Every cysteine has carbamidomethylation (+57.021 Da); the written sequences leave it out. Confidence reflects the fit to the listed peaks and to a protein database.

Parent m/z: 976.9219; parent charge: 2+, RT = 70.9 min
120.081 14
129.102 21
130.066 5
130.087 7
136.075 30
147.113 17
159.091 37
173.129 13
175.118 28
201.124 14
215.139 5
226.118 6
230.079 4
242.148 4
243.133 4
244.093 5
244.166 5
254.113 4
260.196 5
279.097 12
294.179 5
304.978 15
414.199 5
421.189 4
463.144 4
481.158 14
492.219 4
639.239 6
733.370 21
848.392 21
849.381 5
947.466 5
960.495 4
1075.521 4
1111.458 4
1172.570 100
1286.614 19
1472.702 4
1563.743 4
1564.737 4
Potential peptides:
#1 YDSDWNPQVDLQAMDR - 0.99
PTMs: none; Theoretical neutral mass: 1951.8370 Da; Mass error: -4.0 ppm; Intensity explained: 65%; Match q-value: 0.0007; Order not shown by the fragments: Y1-D2, S3-D4, L11-Q12, M14-D15
Ions assigned: 1172.570 -> y10 | 159.091 -> immonium W | 136.075 -> immonium Y | 175.118 -> y1 | 848.392 -> y7 | 733.370 -> y6 | 1286.614 -> y11 | 481.158 -> b4 | 279.097 -> b2 | 226.118 -> int(PQ) | 947.466 -> y8 | 463.144 -> b4-H2O | 1472.702 -> y12 | 421.189 -> y3 | 492.219 -> y4 | 1075.521 -> y9 | 242.148 -> int(LQ)

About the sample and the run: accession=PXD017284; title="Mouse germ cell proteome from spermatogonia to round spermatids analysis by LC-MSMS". The sample was sourced from Mus musculus. Sample details: material: male germ cells; time: round spermatids; fraction: fraction 1. Proteins were cut into peptides with trypsin. Fragment spectra were generated by HCD and measured on Q Exactive HF.